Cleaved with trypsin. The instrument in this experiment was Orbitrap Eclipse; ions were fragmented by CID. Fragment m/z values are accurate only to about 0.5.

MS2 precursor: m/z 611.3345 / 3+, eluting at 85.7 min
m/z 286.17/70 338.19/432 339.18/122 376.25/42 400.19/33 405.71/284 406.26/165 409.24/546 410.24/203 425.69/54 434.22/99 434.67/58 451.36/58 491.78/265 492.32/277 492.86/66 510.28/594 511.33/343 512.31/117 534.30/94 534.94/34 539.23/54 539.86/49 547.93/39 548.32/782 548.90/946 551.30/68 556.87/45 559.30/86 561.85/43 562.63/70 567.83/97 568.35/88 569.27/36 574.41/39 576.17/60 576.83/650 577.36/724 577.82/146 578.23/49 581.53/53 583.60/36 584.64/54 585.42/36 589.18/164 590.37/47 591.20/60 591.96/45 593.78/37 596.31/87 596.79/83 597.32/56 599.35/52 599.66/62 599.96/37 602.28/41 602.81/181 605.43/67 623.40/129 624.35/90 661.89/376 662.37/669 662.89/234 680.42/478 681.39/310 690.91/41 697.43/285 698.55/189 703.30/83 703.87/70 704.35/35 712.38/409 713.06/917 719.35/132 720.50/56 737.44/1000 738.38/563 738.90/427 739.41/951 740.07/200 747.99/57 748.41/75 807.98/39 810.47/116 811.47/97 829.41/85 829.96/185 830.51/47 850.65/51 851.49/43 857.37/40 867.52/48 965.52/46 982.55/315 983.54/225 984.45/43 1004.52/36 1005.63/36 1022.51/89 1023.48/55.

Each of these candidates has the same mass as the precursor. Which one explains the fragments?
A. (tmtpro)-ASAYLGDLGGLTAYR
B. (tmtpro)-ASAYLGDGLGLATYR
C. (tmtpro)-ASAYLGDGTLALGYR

A, that is, (tmtpro)-ASAYLGDLGGLTAYR. Matching b and y ions: 18 for A, 16 for B and 13 for C.

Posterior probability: 99%
Marked peaks: {"y2 +YR": 338.19, "y3 +A": 409.24, "y4 +T": 510.28, "y5 +L": 623.40, "y6 +G": 680.42, "y7 +G": 737.44, "y9 +DL": 965.52, "y10 +G": 1022.51, "b1 +(tmtpro)-A": 376.25, "b3 +SA": 534.30, "b4 +Y": 697.43, "b5 +L": 810.47, "b6 +G": 867.52, "b7 +D": 982.55, "b7 2+": 491.78, "b8 2+ +L": 548.32, "b9 2+ +G": 576.83, "b11 2+ +GL": 661.89, "b12 2+ +T": 712.38, "b13 2+ +A": 747.99, "b14 2+ +Y": 829.41, "y11-H2O 2+": 559.30, "b10-H2O 2+": 596.31, "b13-H2O 2+": 738.90, "y3 13C": 410.24, "y7 13C": 738.38, "b7 13C": 983.54, "y10 13C": 1023.48}